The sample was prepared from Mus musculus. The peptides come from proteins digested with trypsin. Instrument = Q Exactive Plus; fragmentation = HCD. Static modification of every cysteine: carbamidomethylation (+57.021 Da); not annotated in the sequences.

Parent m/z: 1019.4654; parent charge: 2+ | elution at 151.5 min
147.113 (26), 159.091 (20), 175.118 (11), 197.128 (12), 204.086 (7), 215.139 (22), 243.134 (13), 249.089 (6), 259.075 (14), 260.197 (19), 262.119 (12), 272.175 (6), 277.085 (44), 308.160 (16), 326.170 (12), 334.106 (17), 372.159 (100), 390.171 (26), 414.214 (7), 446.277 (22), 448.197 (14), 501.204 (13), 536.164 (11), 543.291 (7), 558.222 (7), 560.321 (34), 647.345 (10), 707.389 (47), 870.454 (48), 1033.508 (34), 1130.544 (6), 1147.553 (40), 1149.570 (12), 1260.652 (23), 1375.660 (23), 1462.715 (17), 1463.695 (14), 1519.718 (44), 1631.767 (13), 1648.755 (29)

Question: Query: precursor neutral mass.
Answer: It comes to 2036.916 Da, via (m/z − 1.00728) × 2.

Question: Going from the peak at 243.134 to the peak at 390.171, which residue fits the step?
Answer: Difference 147.037, in line with methionine (M) with oxidation (residue mass 147.035).

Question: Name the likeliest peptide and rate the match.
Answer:
  ELM(ox)EGSDLNYYFNWIK	99%

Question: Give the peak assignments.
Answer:
147.11 → y1
260.20 → y2
446.28 → y3
560.32 → y4
707.39 → y5
870.45 → y6
1033.51 → y7
1147.55 → y8
1260.65 → y9
1375.66 → y10
1462.72 → y11
1519.72 → y12
1648.76 → y13
243.13 → b2
390.17 → b3
543.29 → y4-NH3
1130.54 → y8-NH3
1631.77 → y13-NH3
326.17 → b3-CH4SO
372.16 → b3-H2O
501.20 → b4-H2O
558.22 → b5-H2O
215.14 → a2
249.09 → int(M(ox)E-CO)
259.08 → int(M(ox)E-H2O)
262.12 → int(FN)
277.09 → int(M(ox)E)
334.11 → int(M(ox)EG)
414.21 → int(NWI)
448.20 → int(FNW)
159.09 → imm(W)

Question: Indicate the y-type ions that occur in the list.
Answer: y1, y2, y3, y4, y5, y6, y7, y8, y9, y10, y11, y12 and y13.